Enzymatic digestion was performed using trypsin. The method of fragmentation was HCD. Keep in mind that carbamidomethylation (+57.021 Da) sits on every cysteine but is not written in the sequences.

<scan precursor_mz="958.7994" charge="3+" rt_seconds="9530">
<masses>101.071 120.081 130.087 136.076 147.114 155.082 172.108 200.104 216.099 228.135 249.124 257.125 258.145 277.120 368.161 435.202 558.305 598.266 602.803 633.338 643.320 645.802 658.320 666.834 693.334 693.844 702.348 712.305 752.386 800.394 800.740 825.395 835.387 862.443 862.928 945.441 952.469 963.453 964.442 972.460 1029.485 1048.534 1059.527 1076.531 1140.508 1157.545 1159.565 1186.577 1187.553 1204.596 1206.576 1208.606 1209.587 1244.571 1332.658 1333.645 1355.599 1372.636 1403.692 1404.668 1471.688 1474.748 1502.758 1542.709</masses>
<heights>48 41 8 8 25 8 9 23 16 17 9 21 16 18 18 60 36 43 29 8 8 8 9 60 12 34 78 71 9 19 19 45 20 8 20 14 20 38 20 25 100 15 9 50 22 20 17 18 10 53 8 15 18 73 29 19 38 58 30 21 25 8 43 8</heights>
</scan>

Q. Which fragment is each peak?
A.
y1 147.114
y3 435.202
y4 598.266
y5 712.305
y6 825.395
y7 972.460
y8 1029.485
y9 1157.545
y10 1244.571
y11 1372.636
y12 1471.688
b2 277.120
b5 633.338
b7 835.387
b8 963.453
b9 1076.531
b10 1204.596
b10 2+ 602.803
b11 1332.658
b11 2+ 666.834
b12 1403.692
b12 2+ 702.348
b13 1502.758
y1-NH3 130.087
y2-NH3 258.145
y9-NH3 1140.508
y11-NH3 1355.599
b8-H2O 945.441
b9-NH3 1059.527
b10-H2O 1186.577
b10-NH3 1187.553
b11-NH3 2+ 658.320
b12-H2O 2+ 693.334
b12-NH3 2+ 693.844
a2 249.124
internal QA-CO 172.108
internal QA 200.104
internal QS 216.099
internal VQ 228.135
internal QQ 257.125
immonium Q 101.071
immonium F 120.081
immonium Y 136.076

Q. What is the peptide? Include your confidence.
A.
#1 EFLSRSDQLQQAVQSQGFINYCQK 99%

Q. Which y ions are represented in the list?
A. y1, y3, y4, y5, y6, y7, y8, y9, y10, y11 and y12.

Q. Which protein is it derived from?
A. Protein transport protein Sec31A (SEC31A, O94979), residues 437 to 460.

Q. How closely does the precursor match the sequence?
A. Using the theoretical m/z of 958.7995, one obtains an error of -0.1 ppm.